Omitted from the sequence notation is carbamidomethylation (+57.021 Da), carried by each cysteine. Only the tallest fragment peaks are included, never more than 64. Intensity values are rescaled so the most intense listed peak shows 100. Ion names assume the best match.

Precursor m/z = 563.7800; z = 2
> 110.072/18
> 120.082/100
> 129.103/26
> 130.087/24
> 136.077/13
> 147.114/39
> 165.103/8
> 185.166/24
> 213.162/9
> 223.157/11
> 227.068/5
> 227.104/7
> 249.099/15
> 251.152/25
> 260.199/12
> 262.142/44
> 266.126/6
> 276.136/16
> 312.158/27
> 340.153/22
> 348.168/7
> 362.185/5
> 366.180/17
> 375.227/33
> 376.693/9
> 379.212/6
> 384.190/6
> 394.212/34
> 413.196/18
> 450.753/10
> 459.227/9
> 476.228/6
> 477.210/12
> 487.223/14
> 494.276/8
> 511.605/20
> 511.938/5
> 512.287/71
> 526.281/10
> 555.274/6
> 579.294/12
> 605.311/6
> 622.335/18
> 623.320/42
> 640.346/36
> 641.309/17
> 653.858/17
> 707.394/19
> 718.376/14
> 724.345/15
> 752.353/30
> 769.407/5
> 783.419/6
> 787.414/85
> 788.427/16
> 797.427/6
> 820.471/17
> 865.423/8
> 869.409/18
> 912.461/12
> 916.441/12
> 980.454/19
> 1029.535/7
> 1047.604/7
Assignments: 147.114 = y1 +K, 262.142 = y2 +D, 375.227 = y3 +L, 512.287 = y4 +H, 640.346 = y5 +Q, 787.414 = y6 +F, 394.212 = y6 2+, 450.753 = y7 2+ +I, 227.068 = b2 +[-17.0265]-QD, 340.153 = b3 +I, 487.223 = b4 +F, 865.423 = b7 +QHL, 980.454 = b8 +D, 129.103 = y1-H2O, 130.087 = y1-NH3, 494.276 = y4-H2O, 622.335 = y5-H2O, 623.320 = y5-NH3, 769.407 = y6-H2O, 312.158 = a3, 459.227 = a4, 555.274 = precursor-NH3 2+, 223.157 = internal HL-CO, 251.152 = internal HL, 266.126 = internal QH, 276.136 = internal FQ, 366.180 = internal HLD, 379.212 = internal QHL, 413.196 = internal FQH, 526.281 = internal IFQH, 110.072 = immonium H, 120.082 = immonium F
Possible identities:
* [-17.0265]-QDIFQHLDK (confidence 90%)
Mods: cyclisation to pyroglutamate on the N-terminus; Elemental formula: C51H75N13O16; Mass error: -0.0 ppm; Source protein: Multiple inositol polyphosphate phosphatase 1 (MINPP1, Q9UNW1); Location: 341-349; Taxon: Homo sapiens; Measured neutral mass: 1125.545 Da; Stretches of unproven order: Q1-D2

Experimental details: Sample species: Homo sapiens. These are HCD spectra.